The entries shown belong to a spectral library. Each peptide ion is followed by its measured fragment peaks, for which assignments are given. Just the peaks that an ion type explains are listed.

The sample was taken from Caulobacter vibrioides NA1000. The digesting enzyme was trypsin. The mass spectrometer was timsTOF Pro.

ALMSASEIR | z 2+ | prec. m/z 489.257
271.180 2 y2-NH3
288.204 8 y2
417.245 4 y3
444.732 1 y8-H2O 2+
487.253 2 y4-NH3
504.277 18 y4
575.316 38 y5
662.346 100 y6
775.376 13 y7-H2O
793.387 83 y7
906.477 2 y8
Certainty: high, 99%

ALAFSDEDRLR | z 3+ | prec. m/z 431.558
271.180 3 y2-NH3
280.170 3 y4 2+
288.208 4 y2
336.178 3 y5-NH3 2+
344.692 5 y5 2+
427.274 9 y3-NH3
444.310 2 y3
510.249 3 y8-H2O 2+
542.304 14 y4-NH3
670.367 6 y5-H2O
671.345 15 y5-NH3
688.378 7 y5
785.401 3 y6-H2O
786.383 16 y6-NH3
803.399 16 y6
873.408 28 y7-NH3
890.437 17 y7
1037.503 75 y8
1091.527 2 y9-NH3
1108.539 100 y9
1221.621 14 y10
Certainty: high, 99%

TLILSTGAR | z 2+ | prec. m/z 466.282
328.229 3 b3
386.216 4 y4-H2O
387.201 1 y4-NH3
404.226 7 y4
473.246 4 y5-H2O
474.232 3 y5-NH3
491.256 35 y5
586.335 4 y6-H2O
604.341 100 y6
699.408 8 y7-H2O
717.426 69 y7
830.513 2 y8
Certainty: high, 99%